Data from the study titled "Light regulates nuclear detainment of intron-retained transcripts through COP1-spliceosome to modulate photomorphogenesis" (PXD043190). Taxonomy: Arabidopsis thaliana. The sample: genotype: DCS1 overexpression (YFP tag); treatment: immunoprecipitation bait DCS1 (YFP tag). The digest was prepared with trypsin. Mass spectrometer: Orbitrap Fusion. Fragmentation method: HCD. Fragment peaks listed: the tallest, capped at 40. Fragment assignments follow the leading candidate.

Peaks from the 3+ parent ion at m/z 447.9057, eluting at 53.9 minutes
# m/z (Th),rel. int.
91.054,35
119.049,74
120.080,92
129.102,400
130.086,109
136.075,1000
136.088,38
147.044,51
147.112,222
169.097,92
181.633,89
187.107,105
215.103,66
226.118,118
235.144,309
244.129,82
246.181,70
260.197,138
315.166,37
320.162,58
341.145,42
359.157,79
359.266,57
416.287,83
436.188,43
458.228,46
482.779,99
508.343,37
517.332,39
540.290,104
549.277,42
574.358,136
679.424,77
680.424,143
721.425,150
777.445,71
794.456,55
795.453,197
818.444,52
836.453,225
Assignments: 120.08 is F immonium | 129.10 is y1-H2O | 130.09 is y1-NH3 | 136.08 is Y immonium | 147.11 is y1 | 187.11 is int(VD-CO) | 215.10 is int(VD) | 235.14 is a2 | 244.13 is int(DK) | 260.20 is y2 | 315.17 is int(GTGV) | 359.16 is int(DKD) | 359.27 is y3 | 416.29 is y4 | 458.23 is int(VDKD) | 482.78 is y9²⁺ | 517.33 is y5 | 540.29 is y10²⁺ | 574.36 is y6 | 721.43 is y7 | 818.44 is y8-H2O | 836.45 is y8
Match: YVDKDFGTGVLK
Certainty: 99%
Mods: none
Elemental formula: C62H96N14O19
Intensity explained: 73%
Observed mass: 1340.695 Da
Residues the ladder does not order: Y1-V2